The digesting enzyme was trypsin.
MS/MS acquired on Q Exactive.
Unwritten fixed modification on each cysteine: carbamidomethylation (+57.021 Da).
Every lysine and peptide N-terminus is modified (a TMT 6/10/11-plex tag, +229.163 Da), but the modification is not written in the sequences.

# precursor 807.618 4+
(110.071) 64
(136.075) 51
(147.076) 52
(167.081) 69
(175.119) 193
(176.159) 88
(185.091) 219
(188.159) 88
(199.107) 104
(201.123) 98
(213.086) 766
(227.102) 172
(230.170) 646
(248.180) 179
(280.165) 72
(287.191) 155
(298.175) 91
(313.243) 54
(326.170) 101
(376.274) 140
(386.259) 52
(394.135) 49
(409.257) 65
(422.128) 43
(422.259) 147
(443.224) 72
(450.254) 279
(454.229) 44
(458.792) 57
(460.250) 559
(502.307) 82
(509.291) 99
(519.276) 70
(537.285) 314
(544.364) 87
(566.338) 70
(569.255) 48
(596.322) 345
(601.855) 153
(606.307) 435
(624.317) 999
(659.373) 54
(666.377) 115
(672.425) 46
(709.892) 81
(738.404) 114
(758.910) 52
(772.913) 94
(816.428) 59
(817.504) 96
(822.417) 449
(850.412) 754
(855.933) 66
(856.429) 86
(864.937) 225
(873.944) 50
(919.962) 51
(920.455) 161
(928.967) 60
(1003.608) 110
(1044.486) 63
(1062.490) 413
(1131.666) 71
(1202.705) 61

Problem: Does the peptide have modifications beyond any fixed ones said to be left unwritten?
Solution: Modified: yes (phosphorylation on S12 and phosphorylation on S13).

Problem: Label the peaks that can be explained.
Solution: 624.317 b(4) | 213.086 int PD | 850.412 b(6) | 230.170 cleaved tag | 460.250 y(4) | 822.417 a(6) | 606.307 b(4)-H2O | 1062.490 b(8) | 596.322 a(4) | 537.285 b(3) | 450.254 b(2) | 185.091 int SP | 175.119 y(1) | 227.102 int PE | 287.191 b(1) | 601.855 y(9) 2+ | 422.259 a(2) | 666.377 y(10) 2+ | 738.404 y(12) 2+ | 1003.608 y(7) | 199.107 int PE-CO | 326.170 int PDI | 509.291 a(3) | 817.504 y(5) | 772.913 y(13)-H3PO4 2+ | 544.364 int SVK | 502.307 y(7) 2+ | 709.892 y(11) 2+ | 443.224 y(4)-NH3 | 1131.666 y(8) | 566.338 y(8) 2+ | 519.276 b(3)-H2O | 167.081 int SP-H2O | 409.257 y(5) 2+ | 1044.486 b(8)-H2O | 1202.705 y(9) | 458.792 y(6) 2+ | 136.075 Y immonium | 569.255 int PDIQD | 672.425 int QSVK | 454.229 int PDIQ

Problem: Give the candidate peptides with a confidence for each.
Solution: GYSSPEPDIQDS(+79.97)S(+79.97)GSEAQSVKPSTR
ID confidence: strong, 95%
Not ruled out: nothing close

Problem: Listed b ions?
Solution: b1, b2, b3, b4, b6 and b8.

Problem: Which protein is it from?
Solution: Oxysterol-binding protein-related protein 8 (OSBPL8, Q9BZF1), residues 796 to 820.

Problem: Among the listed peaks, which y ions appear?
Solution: y1, y4, y5, y6, y7, y8, y9, y10, y11 and y12.

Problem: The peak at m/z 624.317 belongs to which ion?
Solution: That's b(4) at m/z 624.317, in other words the first 4 residues (GYSS), charge 1+.